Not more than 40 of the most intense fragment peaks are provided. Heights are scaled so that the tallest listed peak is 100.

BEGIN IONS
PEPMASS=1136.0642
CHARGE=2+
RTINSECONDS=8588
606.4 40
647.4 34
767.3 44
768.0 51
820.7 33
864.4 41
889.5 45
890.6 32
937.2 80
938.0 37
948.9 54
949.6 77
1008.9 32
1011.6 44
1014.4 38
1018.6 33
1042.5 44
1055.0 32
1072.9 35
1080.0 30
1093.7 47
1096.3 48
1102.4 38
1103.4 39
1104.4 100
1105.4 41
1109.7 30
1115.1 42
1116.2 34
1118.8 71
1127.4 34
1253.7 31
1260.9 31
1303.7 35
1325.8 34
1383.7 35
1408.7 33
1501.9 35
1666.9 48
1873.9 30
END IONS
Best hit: (tmtpro)-WDEEFEIELEGSQSLR (confidence 90%)
Calculated monoisotopic mass: 2270.1027 Da
Mass error: +4.9 ppm
Intensity explained: 22%
Protein's organism: Homo sapiens
Stretches of unproven order: W1-D2, E6-I7, L9-E10, G11-R16
Peaks accounted for:
  606.4 b2
  647.4 y6
  864.4 b4
  889.5 y8
  890.6 y8 isotope
  1011.6 b5
  1018.6 y9
  1127.4 precursor-H2O++
  1253.7 b7
  1260.9 y11

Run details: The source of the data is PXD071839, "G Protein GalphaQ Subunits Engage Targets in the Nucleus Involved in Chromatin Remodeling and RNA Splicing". Taxonomy: Homo sapiens. Cleaved with trypsin. Spectra from Orbitrap Fusion, fragmentation method CID. Fragments were measured at unit resolution, so match them within 0.5 m/z.